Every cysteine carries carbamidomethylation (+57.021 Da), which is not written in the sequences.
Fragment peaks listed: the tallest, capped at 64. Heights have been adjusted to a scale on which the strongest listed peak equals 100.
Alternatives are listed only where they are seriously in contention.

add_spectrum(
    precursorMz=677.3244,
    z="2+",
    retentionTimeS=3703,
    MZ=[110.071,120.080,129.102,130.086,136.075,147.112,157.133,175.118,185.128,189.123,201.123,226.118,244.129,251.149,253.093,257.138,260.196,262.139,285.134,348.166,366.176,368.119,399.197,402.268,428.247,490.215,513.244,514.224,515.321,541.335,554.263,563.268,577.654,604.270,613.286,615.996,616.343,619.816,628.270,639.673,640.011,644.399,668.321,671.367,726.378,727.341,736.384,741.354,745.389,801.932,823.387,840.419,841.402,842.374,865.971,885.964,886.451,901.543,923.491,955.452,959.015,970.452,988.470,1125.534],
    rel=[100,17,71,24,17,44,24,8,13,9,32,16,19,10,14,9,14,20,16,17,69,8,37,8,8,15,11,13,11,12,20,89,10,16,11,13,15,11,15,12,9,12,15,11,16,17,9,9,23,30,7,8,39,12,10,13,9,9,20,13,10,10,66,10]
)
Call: DIHFDLVDHDK
ID confidence: 0.99
Other contenders: n/a
Modifications: none | Theoretical neutral mass: 1352.6361 Da | Precursor mass error: -1.4 ppm
Interpreted peaks:
y1+ 147.112
y2+ 262.139
y3+ 399.197
y4+ 514.224
y5+ 613.286
y6+ 726.378
y7+ 841.402
y8+ 988.470
y9+ 1125.534
y9++ 563.268
y10++ 619.816
b3+ 366.176
b4+ 513.244
b5+ 628.270
b6+ 741.354
b7+ 840.419
b8+ 955.452
b10++ 604.270
y1-H2O+ 129.102
y1-NH3+ 130.086
y2-H2O+ 244.129
y7-H2O+ 823.387
y8-H2O+ 970.452
y9-H2O++ 554.263
b3-H2O+ 348.166
a2+ 201.123
parent-H2O++ 668.321
int IH 251.149
int DH 253.093
int HF-CO 257.138
int HF 285.134
int DHD 368.119
H immonium 110.071
F immonium 120.080

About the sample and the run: Origin (species): Marchantia polymorpha. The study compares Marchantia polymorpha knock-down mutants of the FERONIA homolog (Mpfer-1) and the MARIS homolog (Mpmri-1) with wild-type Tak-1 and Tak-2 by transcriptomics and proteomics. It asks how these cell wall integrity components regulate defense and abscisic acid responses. The sample: run type: fraction series; material: thallus with rhizoids; pooled conditions: Tak-1, Tak-2, Mpfer-1, Mpmri-1; extract: strong cation exchange fractionation; fraction: SCX fraction 8. For digestion, trypsin was used. Spectra were recorded on Q Exactive Plus using HCD fragmentation.